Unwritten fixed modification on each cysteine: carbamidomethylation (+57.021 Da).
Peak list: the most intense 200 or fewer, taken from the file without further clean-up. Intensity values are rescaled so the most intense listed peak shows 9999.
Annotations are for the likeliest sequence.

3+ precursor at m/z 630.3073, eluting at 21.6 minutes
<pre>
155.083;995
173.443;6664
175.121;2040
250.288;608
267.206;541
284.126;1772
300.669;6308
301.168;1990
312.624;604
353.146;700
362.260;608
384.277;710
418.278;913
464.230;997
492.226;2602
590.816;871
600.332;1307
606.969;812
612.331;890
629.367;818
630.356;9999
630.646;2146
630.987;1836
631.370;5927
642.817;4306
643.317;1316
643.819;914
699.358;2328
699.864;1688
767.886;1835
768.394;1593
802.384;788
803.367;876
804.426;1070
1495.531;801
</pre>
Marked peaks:
mz,ion
175.121,y1 +R
600.332,y5
300.669,y5++
642.817,y11++
699.358,y12++ +L
767.886,y13++ +H
155.083,b2 +[Delta:H(2)C(2)]-AG
284.126,b3 +E
492.226,b5 +AH
464.230,a5
301.168,y5++ isotope
643.317,y11++ isotope
643.819,y11++ 2nd isotope
699.864,y12++ isotope
768.394,y13++ isotope
Plausible peptides:
* [Delta:H(2)C(2)]-AGEAHLGHVFEDGPRDR - toss-up

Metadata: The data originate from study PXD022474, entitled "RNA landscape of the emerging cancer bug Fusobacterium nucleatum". Species of origin: Fusobacterium nucleatum subsp. nucleatum ATCC 23726. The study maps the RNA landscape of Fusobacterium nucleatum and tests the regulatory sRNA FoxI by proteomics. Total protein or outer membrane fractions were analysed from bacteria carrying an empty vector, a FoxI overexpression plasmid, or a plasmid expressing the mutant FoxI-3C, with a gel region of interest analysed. Digestion of the proteins employed trypsin. Note that the data were acquired on Orbitrap Fusion with HCD fragmentation.